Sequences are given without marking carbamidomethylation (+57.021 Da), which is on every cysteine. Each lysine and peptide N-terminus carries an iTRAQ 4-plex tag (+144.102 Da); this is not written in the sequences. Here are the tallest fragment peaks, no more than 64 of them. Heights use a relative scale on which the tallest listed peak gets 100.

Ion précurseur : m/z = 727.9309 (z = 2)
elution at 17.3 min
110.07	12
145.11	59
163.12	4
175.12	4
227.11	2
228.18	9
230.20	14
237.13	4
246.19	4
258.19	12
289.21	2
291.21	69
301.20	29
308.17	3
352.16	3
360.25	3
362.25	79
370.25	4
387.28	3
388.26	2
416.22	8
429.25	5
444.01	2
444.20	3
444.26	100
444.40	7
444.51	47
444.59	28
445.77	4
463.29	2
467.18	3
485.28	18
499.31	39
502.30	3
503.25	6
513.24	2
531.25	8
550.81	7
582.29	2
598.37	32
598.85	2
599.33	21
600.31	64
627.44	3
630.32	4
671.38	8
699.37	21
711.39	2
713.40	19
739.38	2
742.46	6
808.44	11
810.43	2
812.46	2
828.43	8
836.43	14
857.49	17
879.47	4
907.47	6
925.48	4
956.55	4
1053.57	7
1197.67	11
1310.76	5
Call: LPKDDVHAK
Reliability: 90%
Chemical formula: C57[13C]9H111N16[15N]3O17
Precursor mass error: -10.0 ppm
Source protein: DNA-dependent protein kinase catalytic subunit (PRKDC, P78527)
Fragment annotation: 291.21 [y1], 362.25 [y2], 499.31 [y3], 598.37 [y4], 713.40 [y5], 828.43 [y6], 550.81 [y7++], 1197.67 [y8], 599.33 [y8++], 258.19 [b1], 627.44 [b3], 742.46 [b4], 857.49 [b5], 429.25 [b5++], 956.55 [b6], 230.20 [a1], 237.13 [int VH], 308.17 [int VHA], 352.16 [int DVH], 370.25 [int PK], 467.18 [int DDVH], 485.28 [int PKD], 503.25 [int KDD], 600.31 [int PKDD], 699.37 [int PKDDV], 836.43 [int PKDDVH], 110.07 [Imm-H], 145.11 [cleaved tag]

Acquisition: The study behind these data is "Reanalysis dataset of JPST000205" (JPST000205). The origin of the sample is Homo sapiens. Sample conditions: strain: HCT116; material: cells; health: colorectal cancer; itraq mix: metastatic clone (116, 117) vs non-metastatic parent clone (114, 115). Digest: trypsin. Note that the instrument was LTQ Orbitrap Velos.